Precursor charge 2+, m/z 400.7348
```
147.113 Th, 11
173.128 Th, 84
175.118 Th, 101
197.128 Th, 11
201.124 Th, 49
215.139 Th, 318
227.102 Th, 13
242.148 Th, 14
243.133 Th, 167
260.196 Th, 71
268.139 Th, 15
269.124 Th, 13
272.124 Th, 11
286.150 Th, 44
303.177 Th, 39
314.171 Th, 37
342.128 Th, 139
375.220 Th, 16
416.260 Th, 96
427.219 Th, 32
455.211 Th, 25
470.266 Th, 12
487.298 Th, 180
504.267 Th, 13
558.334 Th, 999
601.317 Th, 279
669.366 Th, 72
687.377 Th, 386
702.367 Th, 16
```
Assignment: LEAALQR
Match probability: 0.99
Theoretical neutral mass: 799.4552 Da; Precursor error: -0.2 ppm; Intensity explained: 76%; Observed mass: 799.455 Da; Stretches of unproven order: none
Marked peaks:
```
147.113 Th, 11 "?"
173.128 Th, 84 "?"
175.118 Th, 101 "y1"
197.128 Th, 11 "?"
201.124 Th, 49 "?"
215.139 Th, 318 "a2"
227.102 Th, 13 "?"
242.148 Th, 14 "int LQ"
243.133 Th, 167 "b2"
260.196 Th, 71 "?"
268.139 Th, 15 "?"
269.124 Th, 13 "?"
272.124 Th, 11 "int EAA"
286.150 Th, 44 "y2-NH3"
303.177 Th, 39 "y2"
314.171 Th, 37 "b3"
342.128 Th, 139 "?"
375.220 Th, 16 "?"
416.260 Th, 96 "y3"
427.219 Th, 32 "?"
455.211 Th, 25 "?"
470.266 Th, 12 "y4-NH3"
487.298 Th, 180 "y4"
504.267 Th, 13 "?"
558.334 Th, 999 "y5"
601.317 Th, 279 "?"
669.366 Th, 72 "y6-H2O"
687.377 Th, 386 "y6"
702.367 Th, 16 "?"
```

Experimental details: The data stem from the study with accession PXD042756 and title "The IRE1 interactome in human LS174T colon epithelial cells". The material is from Homo sapiens. The sample: strain: LS174T; material: colon epithelial cell line. Digested with trypsin. Data acquired on Q Exactive. The software merged each recognised isotope cluster into one peak at charge 1.